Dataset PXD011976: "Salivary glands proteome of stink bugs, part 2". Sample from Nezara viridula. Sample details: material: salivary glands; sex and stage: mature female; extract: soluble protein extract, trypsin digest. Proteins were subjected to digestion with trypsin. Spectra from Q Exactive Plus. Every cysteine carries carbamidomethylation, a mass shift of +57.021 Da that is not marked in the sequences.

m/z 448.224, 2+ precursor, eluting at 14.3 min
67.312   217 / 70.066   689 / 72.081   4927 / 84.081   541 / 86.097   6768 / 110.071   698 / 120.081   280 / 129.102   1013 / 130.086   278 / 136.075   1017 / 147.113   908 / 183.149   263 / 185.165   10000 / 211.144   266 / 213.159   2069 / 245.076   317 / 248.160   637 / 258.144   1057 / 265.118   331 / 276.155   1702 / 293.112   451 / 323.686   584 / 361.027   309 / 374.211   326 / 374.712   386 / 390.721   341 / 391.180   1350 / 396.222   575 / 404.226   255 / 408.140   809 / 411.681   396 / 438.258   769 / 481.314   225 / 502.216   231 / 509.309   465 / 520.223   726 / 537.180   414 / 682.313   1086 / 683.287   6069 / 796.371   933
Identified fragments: Imm-V 72.081, Imm-K-NH3 84.081, Imm-L/I 86.097, y1-H2O+ 129.102, y1-NH3+ 130.086, Imm-Y 136.075, y1+ 147.113, a2+ 185.165, b2+ 213.159, internal ED 245.076, y2-H2O+ 258.144, internal YE-CO 265.118, y2+ 276.155, internal YE 293.112, y3+ 391.180, internal YED 408.140, y4-H2O+ 502.216, y4+ 520.223, internal YEDE 537.180, y5+ 683.287, y6+ 796.371
Candidate: VIYEDEK
Confidence in the match: 99%
Runners-up: none in contention
Modified residues: none | Elemental formula: C40H62N8O15 | Explained intensity: 83% | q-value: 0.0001 | Source protein: HIT domain-containing protein (NEZAVI_LOCUS10652, A0A9P0MT72) | Organism: Nezara viridula